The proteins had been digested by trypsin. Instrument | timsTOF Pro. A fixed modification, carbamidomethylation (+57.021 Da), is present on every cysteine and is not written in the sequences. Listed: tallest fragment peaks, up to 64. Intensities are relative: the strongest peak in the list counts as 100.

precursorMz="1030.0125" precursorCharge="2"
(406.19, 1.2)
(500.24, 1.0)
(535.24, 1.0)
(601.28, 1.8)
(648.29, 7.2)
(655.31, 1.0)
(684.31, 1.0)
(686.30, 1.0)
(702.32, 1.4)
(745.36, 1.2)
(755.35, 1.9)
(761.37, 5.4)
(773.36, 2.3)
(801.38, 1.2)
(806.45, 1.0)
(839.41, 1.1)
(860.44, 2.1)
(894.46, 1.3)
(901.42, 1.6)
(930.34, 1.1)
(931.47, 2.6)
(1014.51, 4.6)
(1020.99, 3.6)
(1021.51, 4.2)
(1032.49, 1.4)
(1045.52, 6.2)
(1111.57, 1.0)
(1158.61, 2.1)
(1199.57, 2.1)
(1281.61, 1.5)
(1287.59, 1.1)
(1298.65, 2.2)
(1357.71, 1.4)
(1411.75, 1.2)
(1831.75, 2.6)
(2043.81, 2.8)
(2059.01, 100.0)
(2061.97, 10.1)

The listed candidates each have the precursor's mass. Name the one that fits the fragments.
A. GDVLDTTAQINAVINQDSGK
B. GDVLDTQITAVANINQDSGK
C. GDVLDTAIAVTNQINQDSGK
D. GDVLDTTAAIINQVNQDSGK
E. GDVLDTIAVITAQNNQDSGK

Answer: A
Matches (b and y ions) = 18 for A, 10 for B, 8 for C, 9 for D and 6 for E.

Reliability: 0.99
Fragment matches: 406.19 is y4 | 500.24 is b5 | 601.28 is b6 | 648.29 is y6 | 684.31 is b7-H2O | 702.32 is b7 | 755.35 is b8-H2O | 761.37 is y7 | 773.36 is b8 | 860.44 is y8 | 894.46 is y17(2+) | 901.42 is b9 | 931.47 is y9 | 1014.51 is b10 | 1021.51 is precursor-NH3(2+) | 1045.52 is y10 | 1158.61 is y11 | 1199.57 is b12 | 1281.61 is b13-NH3 | 1298.65 is b13 | 1357.71 is y13 | 1411.75 is b14 | 2059.01 is precursor